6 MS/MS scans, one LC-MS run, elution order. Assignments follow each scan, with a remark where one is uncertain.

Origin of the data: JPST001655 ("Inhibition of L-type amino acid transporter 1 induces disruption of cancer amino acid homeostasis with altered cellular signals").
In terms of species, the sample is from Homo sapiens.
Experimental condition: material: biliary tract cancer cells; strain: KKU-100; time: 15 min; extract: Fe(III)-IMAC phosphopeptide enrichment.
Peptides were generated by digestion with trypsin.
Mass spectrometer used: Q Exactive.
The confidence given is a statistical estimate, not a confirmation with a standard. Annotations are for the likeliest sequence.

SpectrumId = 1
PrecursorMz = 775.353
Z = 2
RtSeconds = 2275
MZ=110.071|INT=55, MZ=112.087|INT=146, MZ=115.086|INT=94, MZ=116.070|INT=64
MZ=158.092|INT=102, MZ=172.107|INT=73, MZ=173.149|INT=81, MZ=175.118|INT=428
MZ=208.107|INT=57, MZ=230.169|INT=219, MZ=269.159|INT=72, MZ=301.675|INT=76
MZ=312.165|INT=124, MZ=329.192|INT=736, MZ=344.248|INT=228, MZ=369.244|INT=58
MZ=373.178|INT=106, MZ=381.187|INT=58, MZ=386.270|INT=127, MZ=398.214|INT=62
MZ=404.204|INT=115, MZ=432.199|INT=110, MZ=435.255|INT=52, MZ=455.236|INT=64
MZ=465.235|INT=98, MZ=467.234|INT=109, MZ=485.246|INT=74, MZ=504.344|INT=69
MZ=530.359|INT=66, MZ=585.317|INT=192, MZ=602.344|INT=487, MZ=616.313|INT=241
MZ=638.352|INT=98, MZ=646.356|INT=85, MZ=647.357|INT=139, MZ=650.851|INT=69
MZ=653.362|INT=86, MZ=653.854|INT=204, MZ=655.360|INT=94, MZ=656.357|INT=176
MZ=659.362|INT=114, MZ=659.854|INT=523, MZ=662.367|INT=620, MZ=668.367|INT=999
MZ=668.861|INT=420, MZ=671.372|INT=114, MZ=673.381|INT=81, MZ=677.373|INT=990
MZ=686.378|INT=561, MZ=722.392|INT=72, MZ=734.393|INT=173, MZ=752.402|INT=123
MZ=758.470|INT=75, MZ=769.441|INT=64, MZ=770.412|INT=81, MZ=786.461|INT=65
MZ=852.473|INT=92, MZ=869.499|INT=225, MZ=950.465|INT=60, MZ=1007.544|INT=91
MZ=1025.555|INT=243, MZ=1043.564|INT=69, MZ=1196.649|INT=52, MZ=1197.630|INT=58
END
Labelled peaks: 175.118: y1, 329.192: y3, 386.270: b1, 602.344: b3, 673.381: b4, 786.461: b5, 158.092: y1-NH3, 312.165: y3-NH3, 398.214: y4-H3PO4, 485.246: y5-H3PO4, 585.317: b3-NH3, 656.357: b4-NH3, 769.441: b5-NH3, 869.499: b6-H3PO4, 435.255: b6-H3PO4^2, 758.470: a5, 112.087: immonium R-NH3, 230.169: whole tag
Possible sequences:
- [+229.1629]-RTDALT[+79.9663]SS[+79.9663]PGR: strong, 95%
Modifications: a TMT 6/10/11-plex tag on the N-terminus, phosphorylation on T6 and phosphorylation on S8
Calculated monoisotopic mass: 1548.6901 Da
Share of listed intensity explained: 30%
Bonds covered: 6 of 10
From protein: DNA replication licensing factor MCM2 (MCM2, P49736)
Organism: Homo sapiens

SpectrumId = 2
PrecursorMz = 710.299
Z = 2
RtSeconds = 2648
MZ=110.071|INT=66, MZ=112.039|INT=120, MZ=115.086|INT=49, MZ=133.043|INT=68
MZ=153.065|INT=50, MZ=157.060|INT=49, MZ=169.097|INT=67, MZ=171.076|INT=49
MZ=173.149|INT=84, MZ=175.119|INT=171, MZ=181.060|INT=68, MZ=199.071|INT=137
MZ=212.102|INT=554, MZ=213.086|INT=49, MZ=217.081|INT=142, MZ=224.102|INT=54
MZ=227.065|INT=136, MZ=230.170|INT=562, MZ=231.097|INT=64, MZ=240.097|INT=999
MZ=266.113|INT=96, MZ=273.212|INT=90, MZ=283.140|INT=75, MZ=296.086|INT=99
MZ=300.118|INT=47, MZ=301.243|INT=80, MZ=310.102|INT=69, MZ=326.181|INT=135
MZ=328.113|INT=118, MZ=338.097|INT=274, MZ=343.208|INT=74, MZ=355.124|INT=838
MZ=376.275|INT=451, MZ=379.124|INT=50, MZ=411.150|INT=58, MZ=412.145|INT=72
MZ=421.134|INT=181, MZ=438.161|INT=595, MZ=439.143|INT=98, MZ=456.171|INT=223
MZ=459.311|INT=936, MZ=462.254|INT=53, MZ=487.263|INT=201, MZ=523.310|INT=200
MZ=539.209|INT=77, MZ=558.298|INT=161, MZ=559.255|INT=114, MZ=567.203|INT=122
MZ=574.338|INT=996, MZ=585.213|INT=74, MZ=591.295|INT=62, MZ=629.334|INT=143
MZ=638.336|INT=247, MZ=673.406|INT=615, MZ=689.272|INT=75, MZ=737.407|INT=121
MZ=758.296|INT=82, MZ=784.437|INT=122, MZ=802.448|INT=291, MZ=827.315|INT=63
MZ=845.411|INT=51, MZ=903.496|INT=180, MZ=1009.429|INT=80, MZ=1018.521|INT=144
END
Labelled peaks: 376.275: y1, 523.310: y2, 638.336: y3, 737.407: y4, 459.311: y2-CH4SO, 574.338: y3-CH4SO, 673.406: y4-CH4SO, 802.448: y5-CH4SO, 903.496: y6-CH4SO, 1018.521: y7-CH4SO, 240.097: b2-H3PO4, 355.124: b3-H3PO4, 456.171: b4-H3PO4, 585.213: b5-H3PO4, 230.170: whole tag
Possible sequences:
- [+42.0106]-S[+79.9663]QDTEVDM[+15.9949]K[+229.1629]: strong, 95%
Modifications: acetylation on the N-terminus, phosphorylation on S1, oxidation on M8 and a TMT 6/10/11-plex tag on K9
Calculated monoisotopic mass: 1418.5839 Da
Share of listed intensity explained: 55%
Bonds covered: 4 of 8
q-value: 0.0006
From protein: Amino acid transporter heavy chain SLC3A2 (SLC3A2, P08195)
Organism: Homo sapiens

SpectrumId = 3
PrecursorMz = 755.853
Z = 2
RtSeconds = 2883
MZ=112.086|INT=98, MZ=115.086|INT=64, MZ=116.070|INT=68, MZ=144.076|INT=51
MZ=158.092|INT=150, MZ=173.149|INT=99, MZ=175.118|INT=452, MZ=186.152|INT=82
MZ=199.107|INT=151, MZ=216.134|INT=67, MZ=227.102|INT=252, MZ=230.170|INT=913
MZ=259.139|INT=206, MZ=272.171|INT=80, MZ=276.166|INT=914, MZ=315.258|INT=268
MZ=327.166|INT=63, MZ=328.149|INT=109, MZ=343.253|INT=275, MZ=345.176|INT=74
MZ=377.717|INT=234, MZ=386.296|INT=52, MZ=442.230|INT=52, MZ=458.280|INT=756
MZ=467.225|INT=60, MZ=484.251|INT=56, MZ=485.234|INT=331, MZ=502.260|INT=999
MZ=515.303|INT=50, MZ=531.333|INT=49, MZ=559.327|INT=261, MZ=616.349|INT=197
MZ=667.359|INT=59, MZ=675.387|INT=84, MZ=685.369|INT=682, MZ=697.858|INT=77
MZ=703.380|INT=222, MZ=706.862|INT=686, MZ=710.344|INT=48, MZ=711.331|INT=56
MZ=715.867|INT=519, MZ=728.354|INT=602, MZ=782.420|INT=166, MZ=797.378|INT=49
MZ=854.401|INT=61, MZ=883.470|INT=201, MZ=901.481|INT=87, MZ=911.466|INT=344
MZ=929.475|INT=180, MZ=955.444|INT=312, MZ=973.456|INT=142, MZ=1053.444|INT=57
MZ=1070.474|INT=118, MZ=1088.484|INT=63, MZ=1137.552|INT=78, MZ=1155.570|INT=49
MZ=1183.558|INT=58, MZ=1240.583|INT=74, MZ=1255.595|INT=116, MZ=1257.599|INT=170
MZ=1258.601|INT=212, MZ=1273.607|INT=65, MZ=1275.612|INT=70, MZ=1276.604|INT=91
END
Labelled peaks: 175.118: y1, 276.166: y2, 502.260: y4, 728.354: y6, 343.253: b1, 458.280: b2, 559.327: b3, 616.349: b4, 158.092: y1-NH3, 259.139: y2-NH3, 484.251: y4-H2O, 485.234: y4-NH3, 710.344: y6-H2O, 711.331: y6-NH3, 797.378: y7-H3PO4, 854.401: y8-H3PO4, 955.444: y9-H3PO4, 1070.474: y10-H3PO4, 685.369: b5-H3PO4, 782.420: b6-H3PO4, 911.466: b7-H3PO4, 1088.484: b8-H2O, 1137.552: b9-H3PO4, 315.258: a1, 531.333: a3, 706.862: p-H3PO4^2, 199.107: PE-CO internal, 227.102: PE internal, 328.149: PET internal, 112.086: immonium R-NH3, 230.170: whole tag
Possible sequences:
- [+229.1629]-LDTGS[+79.9663]PEPETR: very strong, 99%
Modifications: a TMT 6/10/11-plex tag on the N-terminus and phosphorylation on S5
Calculated monoisotopic mass: 1509.6915 Da
Share of listed intensity explained: 73%
Bonds covered: 8 of 10
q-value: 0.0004
From protein: Little elongation complex subunit 1 (ICE1, Q9Y2F5)
Organism: Homo sapiens

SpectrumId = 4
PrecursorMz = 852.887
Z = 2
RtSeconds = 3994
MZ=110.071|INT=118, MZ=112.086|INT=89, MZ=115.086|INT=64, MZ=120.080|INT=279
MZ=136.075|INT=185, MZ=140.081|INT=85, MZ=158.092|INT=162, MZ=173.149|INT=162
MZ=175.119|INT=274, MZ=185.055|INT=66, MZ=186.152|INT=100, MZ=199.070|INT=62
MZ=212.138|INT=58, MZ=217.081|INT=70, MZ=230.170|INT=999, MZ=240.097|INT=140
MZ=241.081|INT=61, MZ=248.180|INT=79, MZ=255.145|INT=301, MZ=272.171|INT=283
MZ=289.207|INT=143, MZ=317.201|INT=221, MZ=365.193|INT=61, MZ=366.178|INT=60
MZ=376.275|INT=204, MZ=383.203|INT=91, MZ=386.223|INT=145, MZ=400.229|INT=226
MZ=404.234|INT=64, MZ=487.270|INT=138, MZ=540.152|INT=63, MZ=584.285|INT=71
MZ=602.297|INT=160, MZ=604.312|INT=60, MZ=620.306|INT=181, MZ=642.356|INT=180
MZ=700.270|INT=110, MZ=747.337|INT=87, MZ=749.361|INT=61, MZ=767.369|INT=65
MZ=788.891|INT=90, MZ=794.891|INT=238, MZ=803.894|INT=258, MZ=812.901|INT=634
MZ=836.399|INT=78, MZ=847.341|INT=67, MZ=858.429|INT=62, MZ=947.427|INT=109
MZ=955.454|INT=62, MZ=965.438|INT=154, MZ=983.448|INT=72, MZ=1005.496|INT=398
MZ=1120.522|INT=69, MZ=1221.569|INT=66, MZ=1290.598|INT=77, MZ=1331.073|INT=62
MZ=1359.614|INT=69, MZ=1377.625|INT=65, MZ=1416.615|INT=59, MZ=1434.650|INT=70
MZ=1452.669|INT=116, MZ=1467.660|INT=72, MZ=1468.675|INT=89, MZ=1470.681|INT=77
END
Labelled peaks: 175.119: y1, 272.171: y2, 400.229: y3, 642.356: y5, 858.429: y7, 1005.496: y8, 1120.522: y9, 1221.569: y10, 317.201: b1, 700.270: b4, 847.341: b5, 158.092: y1-NH3, 255.145: y2-NH3, 383.203: y3-NH3, 1290.598: y11-H3PO4, 386.223: b2-H3PO4, 487.270: b3-H3PO4, 602.297: b4-H3PO4, 749.361: b5-H3PO4, 836.399: b6-H3PO4, 965.438: b7-H3PO4, 289.207: a1, 803.894: p-H3PO4^2, 199.070: TD-H2O internal, 217.081: TD internal, 112.086: immonium R-NH3, 120.080: immonium F, 230.170: whole tag
Possible sequences:
- [+229.1629]-SS[+79.9663]TDFSELEQPR: moderate, 75%
- [+229.1629]-SST[+79.9663]DFSELEQPR: very weak, 25%
From protein: Leucine zipper protein 1 (LUZP1, Q86V48)
Organism: Homo sapiens

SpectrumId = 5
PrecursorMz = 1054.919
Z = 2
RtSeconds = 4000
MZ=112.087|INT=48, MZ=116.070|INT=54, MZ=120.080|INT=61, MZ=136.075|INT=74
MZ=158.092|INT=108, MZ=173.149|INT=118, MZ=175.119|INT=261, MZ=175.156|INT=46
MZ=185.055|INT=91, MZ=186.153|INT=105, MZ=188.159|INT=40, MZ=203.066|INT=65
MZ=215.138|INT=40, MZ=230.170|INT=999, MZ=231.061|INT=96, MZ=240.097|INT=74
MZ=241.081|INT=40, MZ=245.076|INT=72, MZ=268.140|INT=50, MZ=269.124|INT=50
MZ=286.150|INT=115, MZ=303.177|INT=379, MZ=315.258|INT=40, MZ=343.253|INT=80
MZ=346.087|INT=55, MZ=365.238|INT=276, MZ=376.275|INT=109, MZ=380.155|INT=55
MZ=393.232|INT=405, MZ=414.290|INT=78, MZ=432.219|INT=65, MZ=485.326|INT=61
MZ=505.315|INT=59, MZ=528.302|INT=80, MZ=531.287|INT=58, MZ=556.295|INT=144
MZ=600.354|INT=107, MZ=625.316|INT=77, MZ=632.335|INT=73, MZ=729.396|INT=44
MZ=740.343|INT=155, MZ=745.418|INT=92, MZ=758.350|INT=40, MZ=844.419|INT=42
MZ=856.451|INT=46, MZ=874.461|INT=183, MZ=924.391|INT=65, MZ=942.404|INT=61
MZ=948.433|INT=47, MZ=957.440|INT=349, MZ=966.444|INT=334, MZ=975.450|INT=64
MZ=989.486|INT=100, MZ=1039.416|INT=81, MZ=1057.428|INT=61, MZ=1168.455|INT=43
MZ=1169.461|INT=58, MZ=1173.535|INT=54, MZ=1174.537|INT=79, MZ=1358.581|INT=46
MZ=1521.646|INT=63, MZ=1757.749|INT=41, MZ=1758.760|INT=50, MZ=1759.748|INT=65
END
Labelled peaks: 175.119: y1, 303.177: y2, 432.219: y3, 531.287: y4, 632.335: y5, 745.418: y6, 874.461: y7, 989.486: y8, 393.232: b1, 556.295: b2, 158.092: y1-NH3, 286.150: y2-NH3, 856.451: y7-H2O, 1173.535: y10-H3PO4, 625.316: b3-H3PO4, 740.343: b4-H3PO4, 365.238: a1, 528.302: a2, 112.087: immonium R-NH3, 136.075: immonium Y, 230.170: whole tag
Possible sequences:
- [+229.1629]-YYS[+79.9663]DS[+79.9663]DDELTVEQR: very strong, 99%
Modifications: a TMT 6/10/11-plex tag on the N-terminus, phosphorylation on S3 and phosphorylation on S5
Calculated monoisotopic mass: 2107.8227 Da
Share of listed intensity explained: 54%
Bonds covered: 10 of 13
From protein: Biorientation of chromosomes in cell division protein 1-like 1 (BOD1L1, Q8NFC6)
Organism: Homo sapiens

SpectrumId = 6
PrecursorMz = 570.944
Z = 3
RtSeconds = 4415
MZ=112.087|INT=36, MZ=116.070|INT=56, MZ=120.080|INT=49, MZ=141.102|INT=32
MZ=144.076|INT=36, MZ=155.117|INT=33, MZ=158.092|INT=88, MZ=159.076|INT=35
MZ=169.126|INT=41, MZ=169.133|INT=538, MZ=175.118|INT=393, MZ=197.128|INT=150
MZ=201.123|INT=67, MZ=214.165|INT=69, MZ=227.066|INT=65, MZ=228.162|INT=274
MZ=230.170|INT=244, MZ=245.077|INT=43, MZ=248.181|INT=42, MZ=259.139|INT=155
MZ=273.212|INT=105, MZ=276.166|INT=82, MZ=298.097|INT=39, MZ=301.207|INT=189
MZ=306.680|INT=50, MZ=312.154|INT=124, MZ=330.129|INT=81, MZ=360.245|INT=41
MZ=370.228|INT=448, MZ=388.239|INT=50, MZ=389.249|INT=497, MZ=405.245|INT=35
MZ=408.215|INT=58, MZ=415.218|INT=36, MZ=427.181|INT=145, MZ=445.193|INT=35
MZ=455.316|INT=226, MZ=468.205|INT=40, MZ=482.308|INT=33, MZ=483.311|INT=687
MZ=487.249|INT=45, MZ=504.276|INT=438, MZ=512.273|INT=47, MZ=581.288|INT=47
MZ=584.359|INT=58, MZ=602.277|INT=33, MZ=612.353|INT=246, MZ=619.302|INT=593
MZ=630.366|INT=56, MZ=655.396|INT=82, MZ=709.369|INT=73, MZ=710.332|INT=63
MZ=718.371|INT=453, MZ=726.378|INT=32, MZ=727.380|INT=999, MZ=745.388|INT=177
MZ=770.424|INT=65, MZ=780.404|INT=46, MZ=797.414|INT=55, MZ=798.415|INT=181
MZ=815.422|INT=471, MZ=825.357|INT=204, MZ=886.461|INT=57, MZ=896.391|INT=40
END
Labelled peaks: 175.118: y1, 276.166: y2, 389.249: y3, 504.276: y4, 619.302: y5, 718.371: y6, 815.422: y7, 408.215: y7^2, 886.461: y8, 301.207: b1, 468.205: b2, 581.288: b3, 710.332: b4, 825.357: b5, 896.391: b6, 158.092: y1-NH3, 259.139: y2-NH3, 487.249: y4-NH3, 602.277: y5-NH3, 797.414: y7-H2O, 370.228: b2-H3PO4, 483.311: b3-H3PO4, 612.353: b4-H3PO4, 727.380: b5-H3PO4, 798.415: b6-H3PO4, 273.212: a1, 169.133: PV-CO internal, 197.128: PV internal, 227.066: ED-H2O internal, 245.077: ED internal, 312.154: PVD internal, 330.129: VDD internal, 427.181: PVDD internal, 445.193: DDLT internal, 112.087: immonium R-NH3, 230.170: whole tag
Possible sequences:
- [+229.1629]-AS[+79.9663]LEDAPVDDLTR: very strong, 99%
Modifications: a TMT 6/10/11-plex tag on the N-terminus and phosphorylation on S2
Calculated monoisotopic mass: 1709.8076 Da
Share of listed intensity explained: 81%
Bonds covered: 12 of 12
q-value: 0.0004
From protein: Zinc finger CCCH-type antiviral protein 1 (ZC3HAV1, Q7Z2W4)
Organism: Homo sapiens